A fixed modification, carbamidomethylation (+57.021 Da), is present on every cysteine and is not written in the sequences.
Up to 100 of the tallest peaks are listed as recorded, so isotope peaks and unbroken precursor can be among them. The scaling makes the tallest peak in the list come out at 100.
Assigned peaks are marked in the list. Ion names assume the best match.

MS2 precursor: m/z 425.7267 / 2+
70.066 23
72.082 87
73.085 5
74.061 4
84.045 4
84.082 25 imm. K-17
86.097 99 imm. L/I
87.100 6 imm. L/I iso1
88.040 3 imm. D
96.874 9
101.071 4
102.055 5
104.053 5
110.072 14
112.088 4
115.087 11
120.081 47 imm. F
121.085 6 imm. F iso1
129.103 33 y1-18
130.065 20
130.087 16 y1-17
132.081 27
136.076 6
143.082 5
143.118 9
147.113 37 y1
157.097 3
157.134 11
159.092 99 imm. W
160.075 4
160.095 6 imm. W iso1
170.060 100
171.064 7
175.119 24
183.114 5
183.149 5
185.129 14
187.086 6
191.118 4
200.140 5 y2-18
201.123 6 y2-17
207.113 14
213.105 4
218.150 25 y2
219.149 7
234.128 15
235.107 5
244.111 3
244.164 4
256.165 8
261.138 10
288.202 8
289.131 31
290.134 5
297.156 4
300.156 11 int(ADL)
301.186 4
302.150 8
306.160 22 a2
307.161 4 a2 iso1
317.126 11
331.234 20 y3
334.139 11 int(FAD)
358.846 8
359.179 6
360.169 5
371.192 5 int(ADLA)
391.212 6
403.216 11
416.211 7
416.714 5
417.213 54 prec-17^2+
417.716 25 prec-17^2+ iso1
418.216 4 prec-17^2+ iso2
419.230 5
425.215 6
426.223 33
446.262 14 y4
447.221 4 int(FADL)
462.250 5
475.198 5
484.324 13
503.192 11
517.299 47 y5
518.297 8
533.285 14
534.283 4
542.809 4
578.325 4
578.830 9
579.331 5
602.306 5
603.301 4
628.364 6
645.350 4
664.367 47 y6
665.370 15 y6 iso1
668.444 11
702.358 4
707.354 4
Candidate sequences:
- WFADLAK, 99%
Modifications: none; Elemental formula: C42H59N9O10; Precursor mass error: +0.4 ppm; Intensity explained: 47%; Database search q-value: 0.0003; Neutral mass: 849.439 Da

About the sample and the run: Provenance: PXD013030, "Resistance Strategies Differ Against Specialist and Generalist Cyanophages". The sample: organism: Synechococcus; treatment: cyanophage infection. The peptides result from digestion with trypsin. Spectra were recorded on Q Exactive using HCD fragmentation.